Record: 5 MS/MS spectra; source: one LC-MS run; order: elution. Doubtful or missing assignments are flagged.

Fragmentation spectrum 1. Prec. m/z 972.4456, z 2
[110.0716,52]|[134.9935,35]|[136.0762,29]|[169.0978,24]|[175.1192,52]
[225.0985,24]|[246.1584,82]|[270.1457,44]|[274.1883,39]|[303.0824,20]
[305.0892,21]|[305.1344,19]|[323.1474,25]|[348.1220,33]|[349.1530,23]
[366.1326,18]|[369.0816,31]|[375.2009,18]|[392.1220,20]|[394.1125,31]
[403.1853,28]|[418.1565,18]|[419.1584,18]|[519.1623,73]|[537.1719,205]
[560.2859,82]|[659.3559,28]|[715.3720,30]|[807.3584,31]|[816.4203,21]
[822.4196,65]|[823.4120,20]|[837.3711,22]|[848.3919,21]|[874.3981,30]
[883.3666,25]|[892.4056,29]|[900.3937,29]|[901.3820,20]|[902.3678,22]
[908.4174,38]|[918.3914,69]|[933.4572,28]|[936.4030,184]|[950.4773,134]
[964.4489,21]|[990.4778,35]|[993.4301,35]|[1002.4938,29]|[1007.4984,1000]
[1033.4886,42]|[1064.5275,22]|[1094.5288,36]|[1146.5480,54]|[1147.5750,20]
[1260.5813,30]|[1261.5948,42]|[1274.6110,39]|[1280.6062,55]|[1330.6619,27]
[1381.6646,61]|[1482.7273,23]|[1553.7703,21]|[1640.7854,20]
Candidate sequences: none found

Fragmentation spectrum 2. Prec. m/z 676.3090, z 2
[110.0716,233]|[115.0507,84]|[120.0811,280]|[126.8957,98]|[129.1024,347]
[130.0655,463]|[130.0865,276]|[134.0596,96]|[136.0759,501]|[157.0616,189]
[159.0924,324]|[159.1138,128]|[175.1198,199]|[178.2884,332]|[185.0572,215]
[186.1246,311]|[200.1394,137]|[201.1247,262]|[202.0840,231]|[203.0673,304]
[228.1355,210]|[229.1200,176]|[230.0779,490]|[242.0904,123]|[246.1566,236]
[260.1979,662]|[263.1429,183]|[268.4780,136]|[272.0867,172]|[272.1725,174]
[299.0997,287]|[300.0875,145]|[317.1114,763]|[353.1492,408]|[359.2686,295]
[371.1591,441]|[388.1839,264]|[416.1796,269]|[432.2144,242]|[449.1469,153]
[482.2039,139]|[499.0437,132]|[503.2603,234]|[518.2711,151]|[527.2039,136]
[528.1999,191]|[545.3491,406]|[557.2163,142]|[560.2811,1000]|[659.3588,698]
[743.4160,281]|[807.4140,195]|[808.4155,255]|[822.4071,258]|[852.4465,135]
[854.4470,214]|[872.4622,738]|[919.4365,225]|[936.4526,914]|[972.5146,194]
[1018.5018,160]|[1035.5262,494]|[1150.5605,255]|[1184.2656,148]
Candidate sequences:
  SNS(+27.99)VEM(+15.99)DWVLK - leaning, 80%
  (+27.99)-SNSVEM(+15.99)DWVLK - doubtful, 5%
The peaks do not settle the modification site.
Labelled peaks (first sequence): 936.4526 is y7; 317.1114 is b3; 872.4622 is y7-CH4SO; 260.1979 is y2; 1035.5262 is y8; 545.3491 is y4; 129.1024 is y1-H2O; 159.0924 is immonium W; 359.2686 is y3; 299.0997 is b3-H2O; 743.4160 is y6-CH4SO; 130.0865 is y1-NH3; 416.1796 is b4; 388.1839 is a4; 1150.5605 is y9; 202.0840 is b2; 919.4365 is y7-NH3; 185.0572 is b2-NH3; 807.4140 is y6; 528.1999 is b5-NH3; 1018.5018 is y8-NH3; 518.2711 is y8^2; 300.0875 is b3-NH3

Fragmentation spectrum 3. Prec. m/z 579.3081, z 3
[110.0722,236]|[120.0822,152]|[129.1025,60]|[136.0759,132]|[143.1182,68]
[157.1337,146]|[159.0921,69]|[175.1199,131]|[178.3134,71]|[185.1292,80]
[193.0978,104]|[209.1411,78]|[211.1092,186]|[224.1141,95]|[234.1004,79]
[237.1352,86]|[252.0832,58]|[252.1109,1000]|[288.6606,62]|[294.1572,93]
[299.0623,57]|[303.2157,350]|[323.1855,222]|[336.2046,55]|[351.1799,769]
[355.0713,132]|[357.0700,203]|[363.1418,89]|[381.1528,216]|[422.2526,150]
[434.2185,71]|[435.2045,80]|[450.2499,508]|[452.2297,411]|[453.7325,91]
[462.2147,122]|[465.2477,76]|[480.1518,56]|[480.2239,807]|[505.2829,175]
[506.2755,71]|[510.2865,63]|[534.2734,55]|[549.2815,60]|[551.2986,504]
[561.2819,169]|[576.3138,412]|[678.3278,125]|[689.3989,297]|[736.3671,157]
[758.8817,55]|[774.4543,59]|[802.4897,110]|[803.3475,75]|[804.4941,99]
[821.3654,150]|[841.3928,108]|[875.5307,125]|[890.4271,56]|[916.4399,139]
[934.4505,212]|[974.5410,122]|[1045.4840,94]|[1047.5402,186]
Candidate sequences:
  IN(-17.03)GEWHTIILASDKR - leaning, 70%
  none of these - doubtful, 30%
Labelled peaks: 576.3138 is y5; 303.2157 is y2; 689.3989 is y6; 110.0722 is immonium H; 934.4505 is b8; 211.1092 is b2; 1047.5402 is b9; 821.3654 is b7; 916.4399 is b8-H2O; 175.1199 is y1; 802.4897 is y7; 193.0978 is b2-H2O; 803.3475 is b7-H2O; 159.0921 is immonium W; 288.6606 is y5^2

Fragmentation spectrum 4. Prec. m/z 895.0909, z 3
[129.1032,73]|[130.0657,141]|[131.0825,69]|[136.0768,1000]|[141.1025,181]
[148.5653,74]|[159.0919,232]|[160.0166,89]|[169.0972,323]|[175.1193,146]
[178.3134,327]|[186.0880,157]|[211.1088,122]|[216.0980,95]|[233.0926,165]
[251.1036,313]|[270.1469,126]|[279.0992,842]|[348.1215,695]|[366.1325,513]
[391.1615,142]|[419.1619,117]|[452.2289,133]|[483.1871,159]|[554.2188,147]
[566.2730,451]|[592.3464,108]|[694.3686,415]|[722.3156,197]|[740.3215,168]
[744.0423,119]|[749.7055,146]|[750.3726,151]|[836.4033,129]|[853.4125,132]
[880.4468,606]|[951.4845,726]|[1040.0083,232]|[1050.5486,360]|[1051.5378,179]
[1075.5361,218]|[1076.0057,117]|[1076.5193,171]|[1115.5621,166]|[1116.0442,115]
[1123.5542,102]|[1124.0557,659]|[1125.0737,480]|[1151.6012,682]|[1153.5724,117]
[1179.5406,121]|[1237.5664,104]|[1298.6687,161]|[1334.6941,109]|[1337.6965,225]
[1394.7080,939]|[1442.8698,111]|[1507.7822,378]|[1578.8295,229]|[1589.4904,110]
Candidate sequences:
  YDSAPATDGS(-18.01)GTALGWTVAWKNNYR - doubtful, 25%
  YDSAPATDGSGT(-18.01)ALGWTVAWKNNYR - doubtful, 20%
  YDSAPAT(-18.01)DGSGTALGWTVAWKNNYR - doubtful, 20%
  YDSAPATD(-18.01)GSGTALGWTVAWKNNYR - doubtful, 20%
The peaks do not settle the modification site.
Labelled peaks (first sequence): 136.0768 is immonium Y; 1394.7080 is y11; 279.0992 is b2; 951.4845 is y7; 348.1215 is b3-H2O; 1151.6012 is y9; 1124.0557 is y21^2; 880.4468 is y6; 366.1325 is b3; 566.2730 is y4; 694.3686 is y5; 1507.7822 is y12; 1050.5486 is y8; 169.0972 is int. AP; 251.1036 is a2; 159.0919 is immonium W; 1040.0083 is y19^2; 1578.8295 is y13; 1337.6965 is y10; 1075.5361 is y20^2; 141.1025 is int. AP-CO; 175.1193 is y1; 452.2289 is y3; 270.1469 is int. PAT; 419.1619 is b4-H2O

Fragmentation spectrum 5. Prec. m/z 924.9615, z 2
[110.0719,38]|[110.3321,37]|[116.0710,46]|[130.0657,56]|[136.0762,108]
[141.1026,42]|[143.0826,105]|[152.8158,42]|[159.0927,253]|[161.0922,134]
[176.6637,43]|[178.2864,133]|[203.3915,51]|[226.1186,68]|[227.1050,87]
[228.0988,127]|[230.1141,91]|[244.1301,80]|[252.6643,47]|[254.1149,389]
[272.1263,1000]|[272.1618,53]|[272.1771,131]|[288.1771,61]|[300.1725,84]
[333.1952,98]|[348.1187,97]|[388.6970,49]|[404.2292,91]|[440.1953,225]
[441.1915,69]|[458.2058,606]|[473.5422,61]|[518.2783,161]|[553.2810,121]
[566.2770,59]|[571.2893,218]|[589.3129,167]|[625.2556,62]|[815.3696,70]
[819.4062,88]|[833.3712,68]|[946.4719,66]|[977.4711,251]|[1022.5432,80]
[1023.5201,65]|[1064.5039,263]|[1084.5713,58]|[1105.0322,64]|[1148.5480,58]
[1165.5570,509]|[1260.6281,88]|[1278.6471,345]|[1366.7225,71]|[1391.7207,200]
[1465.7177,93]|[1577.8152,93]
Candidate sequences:
  AP(+15.99)SWIDTGLSEMRLEK - doubtful, 35%
  none of these - leaning, 65%
Labelled peaks: 272.1263 is b3; 458.2058 is b4; 254.1149 is b3-H2O; 1278.6471 is y11; 159.0927 is immonium W; 440.1953 is b4-H2O; 571.2893 is b5; 1391.7207 is y12; 272.1771 is int. WI-CO; 553.2810 is b5-H2O; 1577.8152 is y13; 1260.6281 is y11-H2O; 300.1725 is int. WI; 244.1301 is a3; 272.1618 is int. TGL

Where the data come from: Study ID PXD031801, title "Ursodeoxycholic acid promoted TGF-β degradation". Source species: Mus musculus. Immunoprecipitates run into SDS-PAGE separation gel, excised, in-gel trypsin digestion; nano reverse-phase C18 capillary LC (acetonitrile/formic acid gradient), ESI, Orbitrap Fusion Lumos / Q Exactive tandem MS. The digestion used trypsin. The instrument was Orbitrap Fusion Lumos, and the fragmentation method was HCD.